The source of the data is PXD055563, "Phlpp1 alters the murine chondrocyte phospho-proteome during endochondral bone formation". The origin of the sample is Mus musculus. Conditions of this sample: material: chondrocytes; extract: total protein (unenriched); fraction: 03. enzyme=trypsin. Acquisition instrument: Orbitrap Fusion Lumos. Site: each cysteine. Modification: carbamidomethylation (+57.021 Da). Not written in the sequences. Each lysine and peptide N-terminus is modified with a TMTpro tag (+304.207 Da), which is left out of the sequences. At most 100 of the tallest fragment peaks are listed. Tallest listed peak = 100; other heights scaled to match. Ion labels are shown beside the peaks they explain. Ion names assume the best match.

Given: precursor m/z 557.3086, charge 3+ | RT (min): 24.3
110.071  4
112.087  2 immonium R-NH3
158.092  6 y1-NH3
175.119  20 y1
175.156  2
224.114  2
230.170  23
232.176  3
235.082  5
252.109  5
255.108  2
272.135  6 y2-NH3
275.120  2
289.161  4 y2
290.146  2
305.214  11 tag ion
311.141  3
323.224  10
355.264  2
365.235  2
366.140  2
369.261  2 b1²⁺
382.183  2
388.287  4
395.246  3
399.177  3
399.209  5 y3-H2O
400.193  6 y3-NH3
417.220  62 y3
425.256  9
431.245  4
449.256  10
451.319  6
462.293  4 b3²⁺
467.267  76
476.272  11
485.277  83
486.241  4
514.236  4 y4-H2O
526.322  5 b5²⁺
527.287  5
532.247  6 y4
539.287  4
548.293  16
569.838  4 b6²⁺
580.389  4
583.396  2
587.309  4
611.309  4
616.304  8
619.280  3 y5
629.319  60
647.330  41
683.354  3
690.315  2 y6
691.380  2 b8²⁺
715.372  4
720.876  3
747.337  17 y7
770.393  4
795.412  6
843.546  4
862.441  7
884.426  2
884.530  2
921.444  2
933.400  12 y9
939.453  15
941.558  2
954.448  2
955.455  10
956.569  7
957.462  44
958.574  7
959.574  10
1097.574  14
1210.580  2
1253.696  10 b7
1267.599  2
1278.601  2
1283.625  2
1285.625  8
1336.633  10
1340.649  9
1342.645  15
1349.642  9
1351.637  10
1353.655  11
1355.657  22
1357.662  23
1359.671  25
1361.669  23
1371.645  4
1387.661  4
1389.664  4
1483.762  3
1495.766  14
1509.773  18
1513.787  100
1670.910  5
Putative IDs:
1) KGEGASN[Deamidated]QNR - 99%
Modifications: deamidation on N7
Chemical formula: C56[13C]14H118N18[15N]4O24
Theoretical neutral mass: 1668.9040 Da
Mass error: -0.0 ppm
Intensity explained: 17%
Cleavages seen: 8 of 9
Source protein: Ribosome-binding protein 1 (Rrbp1, Q99PL5)
Species: Mus musculus
Stretches of unproven order: G2-E3